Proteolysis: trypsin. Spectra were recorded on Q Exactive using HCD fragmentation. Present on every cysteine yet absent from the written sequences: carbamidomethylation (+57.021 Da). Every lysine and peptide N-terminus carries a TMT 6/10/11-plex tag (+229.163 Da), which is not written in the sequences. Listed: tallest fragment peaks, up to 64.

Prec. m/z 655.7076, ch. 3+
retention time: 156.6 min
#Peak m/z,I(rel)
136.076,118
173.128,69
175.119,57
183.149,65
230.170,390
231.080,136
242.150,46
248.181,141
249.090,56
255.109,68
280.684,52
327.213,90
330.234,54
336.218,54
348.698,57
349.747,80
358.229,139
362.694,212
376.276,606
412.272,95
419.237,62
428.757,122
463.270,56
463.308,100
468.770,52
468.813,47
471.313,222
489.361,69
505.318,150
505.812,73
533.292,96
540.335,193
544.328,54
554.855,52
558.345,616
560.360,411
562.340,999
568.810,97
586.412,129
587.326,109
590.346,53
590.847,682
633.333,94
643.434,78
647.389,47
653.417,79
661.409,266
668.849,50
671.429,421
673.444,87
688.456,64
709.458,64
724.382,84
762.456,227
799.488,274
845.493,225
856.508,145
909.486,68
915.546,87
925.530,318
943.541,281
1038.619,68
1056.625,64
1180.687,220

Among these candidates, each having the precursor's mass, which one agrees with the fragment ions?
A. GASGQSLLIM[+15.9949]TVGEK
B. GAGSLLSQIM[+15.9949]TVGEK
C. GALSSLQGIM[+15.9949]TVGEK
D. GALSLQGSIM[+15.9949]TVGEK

D, namely GALSLQGSIM[+15.9949]TVGEK. Count the b and y ions that match: 9 for A, 9 for B, 11 for C and 14 for D.

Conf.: 99%
Fragment matches: 376.28 = y1, 505.32 = y2, 562.34 = y3, 661.41 = y4, 762.46 = y5, 909.49 = y6, 358.23 = b2, 471.31 = b3, 558.35 = b4, 671.43 = b5, 799.49 = b6, 856.51 = b7, 943.54 = b8, 1056.63 = b9, 544.33 = y3-H2O, 845.49 = y6-CH4SO, 540.34 = b4-H2O, 653.42 = b5-H2O, 925.53 = b8-H2O, 1038.62 = b9-H2O, 330.23 = a2, 643.43 = a5, 915.55 = a8, 231.08 = internal-M[+15.9949]T-H2O, 242.15 = internal-LQ, 249.09 = internal-M[+15.9949]T, 230.17 = tag ion